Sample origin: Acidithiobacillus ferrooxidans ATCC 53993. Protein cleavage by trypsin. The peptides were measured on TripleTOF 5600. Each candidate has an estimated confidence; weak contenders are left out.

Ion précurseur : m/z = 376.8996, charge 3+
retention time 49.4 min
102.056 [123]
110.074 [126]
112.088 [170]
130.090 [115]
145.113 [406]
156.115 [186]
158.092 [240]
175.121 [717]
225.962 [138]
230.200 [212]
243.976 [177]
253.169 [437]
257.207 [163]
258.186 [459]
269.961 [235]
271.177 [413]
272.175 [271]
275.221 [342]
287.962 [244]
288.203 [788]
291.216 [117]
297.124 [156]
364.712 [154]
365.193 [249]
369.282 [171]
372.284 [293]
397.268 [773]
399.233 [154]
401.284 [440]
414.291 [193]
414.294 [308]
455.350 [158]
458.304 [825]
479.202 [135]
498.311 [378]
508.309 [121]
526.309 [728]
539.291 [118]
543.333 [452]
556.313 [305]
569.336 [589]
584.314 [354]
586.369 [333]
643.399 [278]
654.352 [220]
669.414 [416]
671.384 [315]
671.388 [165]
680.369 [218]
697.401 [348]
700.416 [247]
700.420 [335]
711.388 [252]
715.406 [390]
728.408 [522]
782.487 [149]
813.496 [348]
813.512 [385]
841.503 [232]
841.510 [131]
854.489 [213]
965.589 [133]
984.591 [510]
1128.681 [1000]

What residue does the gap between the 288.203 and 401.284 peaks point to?
Taking the difference yields 113.081, in agreement with leucine or isoleucine (L/I), residue mass 113.084.

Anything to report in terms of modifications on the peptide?
Yes, list an iTRAQ 4-plex tag on the N-terminus.

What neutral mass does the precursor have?
The m/z less the proton mass (1.00728), all multiplied by 3, is 1127.677 Da.

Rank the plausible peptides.
[iTRAQ4plex]-LREQGLLR
Reliability: 0.99

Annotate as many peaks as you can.
102.056	imm(E)
112.088	imm(R-NH3)
158.092	y1-NH3
175.121	y1
230.200	a1
271.177	y2-NH3
272.175	b3(2+)
288.203	y2
364.712	b5(2+)
397.268	b2-NH3
401.284	y3
414.294	b2
458.304	y4
526.309	b3-NH3
543.333	b3
569.336	y5-NH3
586.369	y5
643.399	a4
671.388	b4
697.401	y6-H2O
700.420	a5
711.388	b5-NH3
715.406	y6
728.408	b5
841.503	b6
854.489	y7-NH3

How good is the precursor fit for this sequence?
Against the calculated m/z of 376.9038, the error is -11.2 ppm.

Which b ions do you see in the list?
b2, b3, b4, b5 and b6.

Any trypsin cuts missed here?
Number missed: 1, directly after R2.

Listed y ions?
y1, y2, y3, y4, y5 and y6.